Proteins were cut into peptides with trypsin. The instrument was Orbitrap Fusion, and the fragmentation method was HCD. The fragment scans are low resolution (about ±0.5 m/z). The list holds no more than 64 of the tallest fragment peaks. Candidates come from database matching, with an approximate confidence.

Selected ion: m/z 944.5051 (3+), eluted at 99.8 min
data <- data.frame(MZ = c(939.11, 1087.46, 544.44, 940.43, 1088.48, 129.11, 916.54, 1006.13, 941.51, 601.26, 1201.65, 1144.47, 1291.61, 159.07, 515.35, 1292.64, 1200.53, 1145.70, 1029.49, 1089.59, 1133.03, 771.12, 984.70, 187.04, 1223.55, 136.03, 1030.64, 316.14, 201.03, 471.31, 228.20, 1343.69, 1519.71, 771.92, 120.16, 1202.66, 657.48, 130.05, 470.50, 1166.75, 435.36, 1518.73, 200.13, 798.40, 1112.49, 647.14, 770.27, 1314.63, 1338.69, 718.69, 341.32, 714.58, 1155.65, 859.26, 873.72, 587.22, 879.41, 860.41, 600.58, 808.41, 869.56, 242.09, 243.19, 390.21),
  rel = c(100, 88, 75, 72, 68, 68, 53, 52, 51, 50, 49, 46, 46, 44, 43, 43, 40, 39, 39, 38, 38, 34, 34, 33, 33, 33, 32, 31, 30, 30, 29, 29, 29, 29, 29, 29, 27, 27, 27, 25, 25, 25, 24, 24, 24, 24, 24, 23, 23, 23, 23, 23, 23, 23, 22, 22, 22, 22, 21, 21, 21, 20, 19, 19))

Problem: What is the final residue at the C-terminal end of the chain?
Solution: K, that is, lysine.

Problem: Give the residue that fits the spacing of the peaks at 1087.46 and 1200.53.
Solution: They sit 113.07 apart, and that matches leucine or isoleucine (L/I) (residue mass 113.08).

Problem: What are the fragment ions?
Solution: 859.26 is y7 | 916.54 is y8 | 1029.49 is y9 | 515.35 is y9^2 | 1144.47 is y10 | 1291.61 is y11 | 1518.73 is y13 | 1338.69 is y25^2 | 136.03 is b2^2 | 798.40 is b8 | 435.36 is b9^2 | 940.43 is b10 | 1087.46 is b11 | 544.44 is b11^2 | 1200.53 is b12 | 601.26 is b12^2 | 657.48 is b13^2 | 714.58 is b14^2 | 771.12 is b15^2 | 1343.69 is b25^2 | 242.09 is a2 | 129.11 is a1 or y1-H2O | 120.16 is imm. F | 941.51 is b10 M+1 | 1030.64 is y9 M+1 | 1088.48 is b11 M+1 | 1292.64 is y11 M+1

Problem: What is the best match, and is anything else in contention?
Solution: RLGGEVADAAFIINLFDLGGEQRLEK (confidence 0.99)

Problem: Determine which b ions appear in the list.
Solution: b2, b8, b9, b10, b11, b12, b13, b14, b15 and b25.

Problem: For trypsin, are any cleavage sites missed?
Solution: missed=2; after R1 and R23.

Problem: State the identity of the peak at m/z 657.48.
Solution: The peak at m/z 657.48 is assigned to b13^2, which represents the first 13 residues (RLGGEVADAAFII), charge 2+.

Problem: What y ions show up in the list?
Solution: y7, y8, y9, y10, y11, y13 and y25.